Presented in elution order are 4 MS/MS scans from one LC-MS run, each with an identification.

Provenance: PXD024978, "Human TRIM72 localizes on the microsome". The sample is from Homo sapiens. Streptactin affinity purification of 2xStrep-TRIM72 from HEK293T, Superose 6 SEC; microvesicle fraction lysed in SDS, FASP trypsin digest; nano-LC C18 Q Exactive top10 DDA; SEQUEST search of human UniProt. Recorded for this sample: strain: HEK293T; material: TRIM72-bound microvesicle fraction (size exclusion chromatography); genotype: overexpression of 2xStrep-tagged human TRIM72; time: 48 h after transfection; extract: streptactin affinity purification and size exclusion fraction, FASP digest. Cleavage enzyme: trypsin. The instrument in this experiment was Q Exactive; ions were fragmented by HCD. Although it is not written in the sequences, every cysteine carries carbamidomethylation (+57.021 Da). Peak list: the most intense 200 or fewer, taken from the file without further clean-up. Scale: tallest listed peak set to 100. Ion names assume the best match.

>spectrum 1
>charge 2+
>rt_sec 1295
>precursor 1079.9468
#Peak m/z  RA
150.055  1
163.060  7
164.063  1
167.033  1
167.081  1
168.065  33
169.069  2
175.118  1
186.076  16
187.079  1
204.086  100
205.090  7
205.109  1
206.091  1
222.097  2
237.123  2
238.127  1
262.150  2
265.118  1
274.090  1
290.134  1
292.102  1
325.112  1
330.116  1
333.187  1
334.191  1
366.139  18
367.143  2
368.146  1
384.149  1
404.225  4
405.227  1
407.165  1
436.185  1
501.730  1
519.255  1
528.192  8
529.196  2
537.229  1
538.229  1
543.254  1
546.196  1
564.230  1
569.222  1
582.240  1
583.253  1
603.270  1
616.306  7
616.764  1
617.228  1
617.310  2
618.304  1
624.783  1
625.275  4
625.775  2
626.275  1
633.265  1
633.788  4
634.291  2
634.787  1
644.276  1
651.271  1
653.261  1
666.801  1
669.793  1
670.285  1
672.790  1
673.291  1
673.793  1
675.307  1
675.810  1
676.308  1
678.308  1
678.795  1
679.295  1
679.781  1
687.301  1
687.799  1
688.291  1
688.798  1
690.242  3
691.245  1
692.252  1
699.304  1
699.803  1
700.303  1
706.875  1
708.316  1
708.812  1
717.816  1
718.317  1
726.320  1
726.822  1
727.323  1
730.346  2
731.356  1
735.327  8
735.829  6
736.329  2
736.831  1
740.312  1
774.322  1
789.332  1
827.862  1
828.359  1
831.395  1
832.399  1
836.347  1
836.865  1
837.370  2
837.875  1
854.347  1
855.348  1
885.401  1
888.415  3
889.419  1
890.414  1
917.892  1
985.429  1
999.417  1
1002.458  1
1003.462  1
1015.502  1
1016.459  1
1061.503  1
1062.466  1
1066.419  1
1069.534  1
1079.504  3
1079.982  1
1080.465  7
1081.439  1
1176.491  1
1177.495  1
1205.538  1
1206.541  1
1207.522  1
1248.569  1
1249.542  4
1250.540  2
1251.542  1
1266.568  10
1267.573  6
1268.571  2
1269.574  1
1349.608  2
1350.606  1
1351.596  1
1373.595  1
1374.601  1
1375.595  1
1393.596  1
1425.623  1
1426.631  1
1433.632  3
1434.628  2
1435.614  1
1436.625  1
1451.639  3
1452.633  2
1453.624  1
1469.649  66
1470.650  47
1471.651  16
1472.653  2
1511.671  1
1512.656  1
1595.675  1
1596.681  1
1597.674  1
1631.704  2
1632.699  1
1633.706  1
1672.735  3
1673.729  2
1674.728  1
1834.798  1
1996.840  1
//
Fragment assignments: 262.150 = y2 | 333.187 = y3 | 404.225 = y4 | 616.306 = y6 | 730.346 = y7 | 888.415 = y9 | 1002.458 = y10 | 265.118 = b2 | 237.123 = a2 | 168.065 = oxonium HexNAc-2H2O | 186.076 = oxonium HexNAc-H2O | 204.086 = oxonium HexNAc | 366.139 = oxonium HexHexNAc | 528.192 = oxonium Hex2HexNAc | 633.788 = Y0 2+ | 735.327 = Y1 2+ | 836.865 = Y2 2+ | 1266.568 = Y0 | 1469.649 = Y1 | 1672.735 = Y2 | 436.185 = int(YNGT) | 169.069 = oxonium HexNAc-2H2O 13C | 187.079 = oxonium HexNAc-H2O 13C | 205.090 = oxonium HexNAc 13C | 206.091 = oxonium HexNAc 13C2 | 238.127 = a2 13C | 334.191 = y3 13C | 367.143 = oxonium HexHexNAc 13C | 368.146 = oxonium HexHexNAc 13C2 | 405.227 = y4 13C | 529.196 = oxonium Hex2HexNAc 13C | 617.310 = y6 13C | 634.291 = Y0 2+ 13C | 634.787 = Y0 2+ 13C2 | 731.356 = y7 13C | 735.829 = Y1 2+ 13C | 736.329 = Y1 2+ 13C2 | 736.831 = Y1 2+ 13C3 | 837.370 = Y2 2+ 13C | 837.875 = Y2 2+ 13C2 | 889.419 = y9 13C | 1003.462 = y10 13C | 1267.573 = Y0 13C | 1268.571 = Y0 13C2 | 1269.574 = Y0 13C3 | 1470.650 = Y1 13C | 1471.651 = Y1 13C2 | 1472.653 = Y1 13C3 | 1673.729 = Y2 13C | 1674.728 = Y2 13C2
Peptide matches:
1. TYN[Glycan:HexNAc2Hex3]GTNPDAASR - strong, 90%
PTMs: an N-glycan of composition HexNAc2Hex3 on N3; Chemical formula: C85H135N19O46; Precursor error: -0.8 ppm

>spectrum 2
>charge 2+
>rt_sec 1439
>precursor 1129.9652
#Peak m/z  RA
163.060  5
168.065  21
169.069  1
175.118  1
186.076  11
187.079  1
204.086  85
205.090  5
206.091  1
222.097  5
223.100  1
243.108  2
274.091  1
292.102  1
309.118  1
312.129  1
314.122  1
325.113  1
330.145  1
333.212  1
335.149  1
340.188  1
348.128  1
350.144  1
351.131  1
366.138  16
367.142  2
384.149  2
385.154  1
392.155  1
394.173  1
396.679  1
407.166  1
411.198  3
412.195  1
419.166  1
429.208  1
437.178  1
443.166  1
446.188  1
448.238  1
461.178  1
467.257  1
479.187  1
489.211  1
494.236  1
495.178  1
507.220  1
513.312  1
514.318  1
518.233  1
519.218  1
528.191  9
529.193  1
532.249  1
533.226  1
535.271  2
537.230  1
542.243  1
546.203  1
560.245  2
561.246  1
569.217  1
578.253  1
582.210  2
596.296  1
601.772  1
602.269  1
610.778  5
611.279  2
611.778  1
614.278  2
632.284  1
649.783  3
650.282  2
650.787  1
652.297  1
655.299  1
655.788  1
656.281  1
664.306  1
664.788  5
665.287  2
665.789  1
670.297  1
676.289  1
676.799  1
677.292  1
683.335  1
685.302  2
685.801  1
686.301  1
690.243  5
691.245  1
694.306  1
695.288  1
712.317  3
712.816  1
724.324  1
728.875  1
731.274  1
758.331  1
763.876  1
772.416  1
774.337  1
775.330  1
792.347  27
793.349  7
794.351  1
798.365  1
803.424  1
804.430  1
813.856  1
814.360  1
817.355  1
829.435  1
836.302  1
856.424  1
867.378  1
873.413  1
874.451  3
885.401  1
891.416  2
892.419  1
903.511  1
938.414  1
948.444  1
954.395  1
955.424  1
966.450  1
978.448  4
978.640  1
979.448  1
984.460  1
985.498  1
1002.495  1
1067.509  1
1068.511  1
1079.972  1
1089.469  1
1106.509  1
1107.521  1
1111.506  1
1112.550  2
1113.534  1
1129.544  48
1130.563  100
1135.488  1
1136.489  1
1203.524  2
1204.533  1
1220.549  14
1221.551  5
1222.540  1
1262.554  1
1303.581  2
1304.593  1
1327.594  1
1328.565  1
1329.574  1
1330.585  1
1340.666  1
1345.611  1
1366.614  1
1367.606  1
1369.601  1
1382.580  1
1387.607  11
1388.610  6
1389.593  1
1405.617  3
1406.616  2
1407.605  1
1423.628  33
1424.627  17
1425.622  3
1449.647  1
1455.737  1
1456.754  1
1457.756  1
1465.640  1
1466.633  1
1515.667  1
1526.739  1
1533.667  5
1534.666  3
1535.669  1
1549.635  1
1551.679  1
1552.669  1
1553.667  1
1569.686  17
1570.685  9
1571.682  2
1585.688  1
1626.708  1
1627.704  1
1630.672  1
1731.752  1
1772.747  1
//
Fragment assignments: 495.178 = y3 | 582.210 = y4 | 792.347 = y6 | 891.416 = y7 | 978.448 = y8 | 243.108 = b2 | 411.198 = b4-H2O | 168.065 = oxonium HexNAc-2H2O | 186.076 = oxonium HexNAc-H2O | 204.086 = oxonium HexNAc | 366.138 = oxonium HexHexNAc | 528.191 = oxonium Hex2HexNAc | 610.778 = Y0 2+ | 712.317 = Y1 2+ | 1220.549 = Y0 | 1423.628 = Y1 | 1569.686 = Y1+Fuc | 1626.708 = Y2 | 169.069 = oxonium HexNAc-2H2O 13C | 187.079 = oxonium HexNAc-H2O 13C | 205.090 = oxonium HexNAc 13C | 206.091 = oxonium HexNAc 13C2 | 367.142 = oxonium HexHexNAc 13C | 529.193 = oxonium Hex2HexNAc 13C | 611.279 = Y0 2+ 13C | 611.778 = Y0 2+ 13C2 | 712.816 = Y1 2+ 13C | 793.349 = y6 13C | 794.351 = y6 13C2 | 892.419 = y7 13C | 979.448 = y8 13C | 1221.551 = Y0 13C | 1424.627 = Y1 13C | 1425.622 = Y1 13C2 | 1570.685 = Y1+Fuc 13C | 1571.682 = Y1+Fuc 13C2 | 1627.704 = Y2 13C
Peptide matches:
1. N[Glycan:HexNAc2Hex3Fuc1]QSVPLSCCR - strong, 90%
PTMs: an N-glycan of composition HexNAc2Hex3Fuc1 on N1; Chemical formula: C87H147N19O46S2; Precursor error: -1.4 ppm

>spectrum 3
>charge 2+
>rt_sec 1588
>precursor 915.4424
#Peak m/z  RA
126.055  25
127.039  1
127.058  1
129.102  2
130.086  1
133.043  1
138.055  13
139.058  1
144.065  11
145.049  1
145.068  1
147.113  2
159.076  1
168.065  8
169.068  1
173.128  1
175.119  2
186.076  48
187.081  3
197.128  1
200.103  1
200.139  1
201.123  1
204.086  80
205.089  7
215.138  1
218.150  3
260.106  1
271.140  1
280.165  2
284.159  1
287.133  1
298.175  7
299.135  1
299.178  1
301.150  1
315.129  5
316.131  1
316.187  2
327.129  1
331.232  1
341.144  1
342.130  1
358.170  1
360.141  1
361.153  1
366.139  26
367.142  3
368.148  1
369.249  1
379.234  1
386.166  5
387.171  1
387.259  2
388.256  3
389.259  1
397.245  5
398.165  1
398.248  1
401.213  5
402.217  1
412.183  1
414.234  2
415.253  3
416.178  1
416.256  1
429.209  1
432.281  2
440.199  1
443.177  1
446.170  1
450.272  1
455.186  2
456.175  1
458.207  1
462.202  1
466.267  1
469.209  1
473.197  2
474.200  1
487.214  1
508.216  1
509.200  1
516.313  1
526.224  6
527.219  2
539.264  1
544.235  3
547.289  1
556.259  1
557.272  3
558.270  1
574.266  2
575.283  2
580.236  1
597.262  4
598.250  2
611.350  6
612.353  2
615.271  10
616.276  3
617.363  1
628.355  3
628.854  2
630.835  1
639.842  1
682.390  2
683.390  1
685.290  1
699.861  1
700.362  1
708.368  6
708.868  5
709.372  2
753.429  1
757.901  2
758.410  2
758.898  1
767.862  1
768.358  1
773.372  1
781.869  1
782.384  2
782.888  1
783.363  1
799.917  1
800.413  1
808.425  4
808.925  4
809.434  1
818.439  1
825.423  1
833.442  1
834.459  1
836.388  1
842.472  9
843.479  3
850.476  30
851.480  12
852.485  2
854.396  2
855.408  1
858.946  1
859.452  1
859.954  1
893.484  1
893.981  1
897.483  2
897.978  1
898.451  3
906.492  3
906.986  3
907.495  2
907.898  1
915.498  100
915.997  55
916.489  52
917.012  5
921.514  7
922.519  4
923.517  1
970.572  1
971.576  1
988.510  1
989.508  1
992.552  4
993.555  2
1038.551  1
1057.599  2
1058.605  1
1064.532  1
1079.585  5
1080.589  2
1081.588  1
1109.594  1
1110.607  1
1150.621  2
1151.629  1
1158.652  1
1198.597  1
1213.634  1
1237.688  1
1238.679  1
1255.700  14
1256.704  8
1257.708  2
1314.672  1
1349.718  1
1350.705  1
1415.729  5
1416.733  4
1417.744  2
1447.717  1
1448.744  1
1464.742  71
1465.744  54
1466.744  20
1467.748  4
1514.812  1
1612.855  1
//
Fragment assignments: 175.119 = y1 | 401.213 = y3 | 611.350 = y5 | 682.390 = y6 | 850.476 = y8 | 921.514 = y9 | 992.552 = y10 | 1079.585 = y11 | 1150.621 = y12 | 1349.718 = y14 | 315.129 = b3 | 386.166 = b4 | 473.197 = b5 | 544.235 = b6 | 615.271 = b7 | 854.396 = b10 | 630.835 = y13-H2O 2+ | 455.186 = b5-H2O | 526.224 = b6-H2O | 597.262 = b7-H2O | 598.250 = b7-NH3 | 836.388 = b10-H2O | 358.170 = a4 | 138.055 = oxonium HexNAc fragment | 144.065 = oxonium HexNAc fragment | 168.065 = oxonium HexNAc-2H2O | 186.076 = oxonium HexNAc-H2O | 204.086 = oxonium HexNAc | 366.139 = oxonium HexHexNAc | 1464.742 = Y0 | 159.076 = int(AS) | 200.103 = int(AQ) | 271.140 = int(AQA) | 287.133 = int(QAS) | 301.150 = int(ASAA) | 379.234 = int(APLP) | 450.272 = int(PAAPL) | 139.058 = oxonium HexNAc fragment 13C | 145.068 = oxonium HexNAc fragment 13C | 169.068 = oxonium HexNAc-2H2O 13C | 187.081 = oxonium HexNAc-H2O 13C | 205.089 = oxonium HexNAc 13C | 316.131 = b3 13C | 367.142 = oxonium HexHexNAc 13C | 368.148 = oxonium HexHexNAc 13C2 | 387.171 = b4 13C | 402.217 = y3 13C | 474.200 = b5 13C | 612.353 = y5 13C | 616.276 = b7 13C | 683.390 = y6 13C | 851.480 = y8 13C | 852.485 = y8 13C2 | 922.519 = y9 13C | 923.517 = y9 13C2 | 993.555 = y10 13C | 1080.589 = y11 13C | 1081.588 = y11 13C2 | 1151.629 = y12 13C | 1465.744 = Y0 13C | 1466.744 = Y0 13C2 | 1467.748 = Y0 13C3
Peptide matches:
1. DAQAS[Glycan:O-HexNAc1Hex1]AAPAAPLPER - strong, 90%
PTMs: O-linked sugar of composition HexNAc1Hex1 on S5; Chemical formula: C76H124N20O32; Precursor error: +0.7 ppm

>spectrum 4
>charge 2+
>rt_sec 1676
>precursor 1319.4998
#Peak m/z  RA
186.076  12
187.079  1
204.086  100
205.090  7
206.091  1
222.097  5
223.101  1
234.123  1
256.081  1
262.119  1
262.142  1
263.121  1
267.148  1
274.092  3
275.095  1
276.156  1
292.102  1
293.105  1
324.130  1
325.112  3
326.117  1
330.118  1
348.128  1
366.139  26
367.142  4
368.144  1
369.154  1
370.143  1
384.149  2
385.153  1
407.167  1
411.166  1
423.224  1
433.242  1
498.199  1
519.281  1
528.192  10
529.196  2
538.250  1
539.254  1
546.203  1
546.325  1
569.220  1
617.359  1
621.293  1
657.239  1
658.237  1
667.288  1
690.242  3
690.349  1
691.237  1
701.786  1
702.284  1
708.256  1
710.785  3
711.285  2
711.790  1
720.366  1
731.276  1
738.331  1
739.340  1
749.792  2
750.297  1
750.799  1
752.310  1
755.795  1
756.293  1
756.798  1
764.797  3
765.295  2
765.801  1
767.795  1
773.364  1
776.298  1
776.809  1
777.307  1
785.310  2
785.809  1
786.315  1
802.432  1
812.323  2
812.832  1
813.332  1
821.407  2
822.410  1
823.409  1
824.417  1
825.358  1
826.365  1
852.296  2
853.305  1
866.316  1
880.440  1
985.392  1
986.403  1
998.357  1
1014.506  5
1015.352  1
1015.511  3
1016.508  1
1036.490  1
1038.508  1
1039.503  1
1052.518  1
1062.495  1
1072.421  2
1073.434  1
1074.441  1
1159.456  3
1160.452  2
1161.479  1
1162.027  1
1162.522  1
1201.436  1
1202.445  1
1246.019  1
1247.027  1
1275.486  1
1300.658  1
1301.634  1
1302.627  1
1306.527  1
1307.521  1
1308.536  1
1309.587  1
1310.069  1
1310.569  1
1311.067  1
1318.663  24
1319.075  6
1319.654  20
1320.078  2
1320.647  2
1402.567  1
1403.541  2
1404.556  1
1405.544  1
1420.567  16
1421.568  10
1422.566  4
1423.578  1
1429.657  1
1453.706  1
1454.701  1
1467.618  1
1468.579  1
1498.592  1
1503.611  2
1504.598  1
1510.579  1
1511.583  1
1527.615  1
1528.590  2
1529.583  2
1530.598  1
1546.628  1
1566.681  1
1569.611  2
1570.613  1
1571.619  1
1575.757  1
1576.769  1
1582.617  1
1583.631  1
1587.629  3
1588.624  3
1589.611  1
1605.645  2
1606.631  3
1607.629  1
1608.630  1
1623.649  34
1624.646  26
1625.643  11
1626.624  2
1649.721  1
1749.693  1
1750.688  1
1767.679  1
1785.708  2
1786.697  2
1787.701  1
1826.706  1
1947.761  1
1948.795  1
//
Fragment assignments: 538.250 = y4 | 825.358 = y7 | 985.392 = y8 | 1072.421 = y9 | 1159.456 = y10 | 262.119 = b2 | 186.076 = oxonium HexNAc-H2O | 204.086 = oxonium HexNAc | 366.139 = oxonium HexHexNAc | 528.192 = oxonium Hex2HexNAc | 710.785 = Y0 2+ | 812.323 = Y1 2+ | 1420.567 = Y0 | 1623.649 = Y1 | 187.079 = oxonium HexNAc-H2O 13C | 205.090 = oxonium HexNAc 13C | 206.091 = oxonium HexNAc 13C2 | 263.121 = b2 13C | 367.142 = oxonium HexHexNAc 13C | 368.144 = oxonium HexHexNAc 13C2 | 529.196 = oxonium Hex2HexNAc 13C | 539.254 = y4 13C | 711.285 = Y0 2+ 13C | 711.790 = Y0 2+ 13C2 | 812.832 = Y1 2+ 13C | 813.332 = Y1 2+ 13C2 | 826.365 = y7 13C | 986.403 = y8 13C | 1073.434 = y9 13C | 1074.441 = y9 13C2 | 1160.452 = y10 13C | 1421.568 = Y0 13C | 1422.566 = Y0 13C2 | 1423.578 = Y0 13C3 | 1624.646 = Y1 13C | 1625.643 = Y1 13C2
Peptide matches:
1. NFSSCSAEDFEK carrying about 1216 Da of N-glycan of unsettled composition, taking the precursor as the M+1 isotope peak - strong, 90%